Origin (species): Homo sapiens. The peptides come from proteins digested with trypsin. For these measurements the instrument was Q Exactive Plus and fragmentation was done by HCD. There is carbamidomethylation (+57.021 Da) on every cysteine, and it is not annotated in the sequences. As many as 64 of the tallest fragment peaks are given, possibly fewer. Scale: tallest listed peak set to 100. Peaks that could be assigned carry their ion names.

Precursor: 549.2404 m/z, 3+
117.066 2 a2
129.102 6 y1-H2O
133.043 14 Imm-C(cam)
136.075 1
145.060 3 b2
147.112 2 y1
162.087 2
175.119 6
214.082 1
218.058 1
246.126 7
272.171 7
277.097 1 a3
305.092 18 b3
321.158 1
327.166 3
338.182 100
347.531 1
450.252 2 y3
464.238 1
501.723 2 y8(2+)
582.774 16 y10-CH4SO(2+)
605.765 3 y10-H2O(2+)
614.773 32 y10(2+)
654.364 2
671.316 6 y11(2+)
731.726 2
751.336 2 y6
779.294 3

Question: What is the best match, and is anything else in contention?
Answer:
#1 SGCIPENHGEDM[Oxidation]RK [secure]

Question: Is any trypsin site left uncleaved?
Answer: Missed cleavage count: 1; located after R13.

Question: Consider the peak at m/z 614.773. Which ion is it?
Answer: It is y10(2+) at m/z 614.773: the last 10 residues (PENHGEDMRK), charge 2+.

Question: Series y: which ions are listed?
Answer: y1, y3, y6, y8, y10 and y11.

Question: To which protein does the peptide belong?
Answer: Pseudouridylate synthase 1 homolog (PUS1, Q9Y606), residues 123 to 136.